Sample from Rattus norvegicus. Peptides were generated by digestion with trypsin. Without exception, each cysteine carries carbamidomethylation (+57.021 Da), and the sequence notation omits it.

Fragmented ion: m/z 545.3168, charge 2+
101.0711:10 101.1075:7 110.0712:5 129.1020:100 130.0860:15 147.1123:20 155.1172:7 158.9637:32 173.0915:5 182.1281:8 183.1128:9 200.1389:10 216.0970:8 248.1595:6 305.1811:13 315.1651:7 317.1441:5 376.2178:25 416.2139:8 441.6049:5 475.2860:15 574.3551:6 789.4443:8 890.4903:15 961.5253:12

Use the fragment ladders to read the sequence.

In neutral form, the 2+ precursor at m/z 545.3168 has a mass of 1088.619 Da.

y series from the C-terminal end, starting value H2O + H+ (19.018):
y1 147.1123: +128.0945 = K
y2 248.1595: +101.0472 = T
y3 305.1811: +57.0216 = G
y4 376.2178: +71.0367 = A
y5 475.2860: +99.0682 = V
y6 574.3551: +99.0691 = V
y8 789.4443: +215.0892 = a gap (could be N + T, or Q + S, in either order)
y9 890.4903: +101.0460 = T
y10 961.5253: +71.0350 = A
MH+ - last y ion: 128.10 = K

Putting the steps together: KAT[215.0892 Da]VVAGTK. This is not a full sequence.

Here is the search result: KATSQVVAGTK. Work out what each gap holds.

SQ weighs 215.091, for the gap of 215.0892.
The peptide's calculated mass is 1088.619 Da.

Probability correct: 0.99
Annotated peaks: 147.11 is y1 +K, 248.16 is y2 +T, 305.18 is y3 +G, 376.22 is y4 +A, 475.29 is y5 +V, 574.36 is y6 +V, 789.44 is y8 +SQ, 890.49 is y9 +T, 961.53 is y10 +A, 200.14 is b2 +KA, 129.10 is y1-H2O, 130.09 is y1-NH3, 182.13 is b2-H2O, 183.11 is b2-NH3, 101.11 is a1, 173.09 is AT internal, 216.10 is SQ internal, 315.17 is SQV internal, 317.14 is TSQ internal, 416.21 is TSQV internal, 101.07 is immonium Q